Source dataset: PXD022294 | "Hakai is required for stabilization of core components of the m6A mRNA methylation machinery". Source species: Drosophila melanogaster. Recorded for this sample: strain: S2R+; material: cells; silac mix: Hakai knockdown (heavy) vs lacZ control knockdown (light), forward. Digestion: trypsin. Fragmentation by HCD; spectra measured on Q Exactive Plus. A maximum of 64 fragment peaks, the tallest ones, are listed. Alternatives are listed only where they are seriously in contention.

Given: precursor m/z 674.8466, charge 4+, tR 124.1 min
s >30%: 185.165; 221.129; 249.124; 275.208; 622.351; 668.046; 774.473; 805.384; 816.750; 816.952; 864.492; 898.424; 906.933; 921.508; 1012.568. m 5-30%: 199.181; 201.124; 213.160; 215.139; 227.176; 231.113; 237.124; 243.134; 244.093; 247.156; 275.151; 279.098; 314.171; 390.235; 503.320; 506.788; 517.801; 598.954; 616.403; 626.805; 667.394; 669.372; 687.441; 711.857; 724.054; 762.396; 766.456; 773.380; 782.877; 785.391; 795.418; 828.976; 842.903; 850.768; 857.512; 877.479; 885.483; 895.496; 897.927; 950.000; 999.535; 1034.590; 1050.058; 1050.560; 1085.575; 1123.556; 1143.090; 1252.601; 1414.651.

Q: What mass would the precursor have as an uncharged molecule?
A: Computed: 2695.357 Da. Method: (m/z − 1.00728) × 4.

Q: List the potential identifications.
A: FTYDATVEHPSELTALM[+15.9949]SALIDKK
Probability correct: 0.99

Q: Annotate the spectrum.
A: y2 (275.208), y3 (390.235), y4 (503.320), y5 (616.403), y6 (687.441), y7 (774.473), y8 (921.508), y9 (1034.590), y9^2+ (517.801), y15^2+ (816.952), y16^2+ (885.483), y17^2+ (950.000), y18^2+ (999.535), y19^2+ (1050.058), y20^2+ (1085.575), y20^3+ (724.054), y21^2+ (1143.090), y21^3+ (762.396), y22^3+ (816.750), b2 (249.124), y8-64 (857.512), b2-18 (231.113), a2 (221.129), y19^2+ iso1 (1050.560)
Likely interfering peptide: LVQDFGLEC[+125.0477]EVAQHLAK (3+), giving b2 (213.160), y6 (667.394), y7 (766.456), y8 (895.496), y9 (1123.556), y10 (1252.601)